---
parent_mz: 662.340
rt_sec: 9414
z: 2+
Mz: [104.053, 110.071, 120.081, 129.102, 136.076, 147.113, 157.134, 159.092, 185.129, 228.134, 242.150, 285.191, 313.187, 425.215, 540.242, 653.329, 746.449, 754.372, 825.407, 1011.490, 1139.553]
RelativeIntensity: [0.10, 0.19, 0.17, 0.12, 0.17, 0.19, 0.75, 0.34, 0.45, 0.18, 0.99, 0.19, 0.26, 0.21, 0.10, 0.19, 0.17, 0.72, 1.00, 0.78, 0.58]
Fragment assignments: y3 (425.215); y4 (540.242); y5 (653.329); y6 (754.372); y7 (825.407); y8 (1011.490); y10 (1139.553); b2 (185.129); b3 (242.150); b4 (313.187); a2 (157.134); a4 (285.191); Y immonium (136.076); W immonium (159.092)
Leading candidate: ALGAWATIDYSR [99%]
Modified residues: none
Formula: C60H90N16O18
Matched intensity: 86%
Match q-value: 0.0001
Organism: Pseudomonas putida
Measured neutral mass: 1322.665 Da

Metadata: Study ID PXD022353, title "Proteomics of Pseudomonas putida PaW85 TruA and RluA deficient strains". The sample under study is from Pseudomonas putida KT2440. The sample: strain: PaW85 (KT2440 isogenic); material: whole cells; genotype: truA deletion; medium: M9 glucose + casamino acids; time: mid-log phase. The digestion used trypsin. MS used: LTQ Orbitrap XL.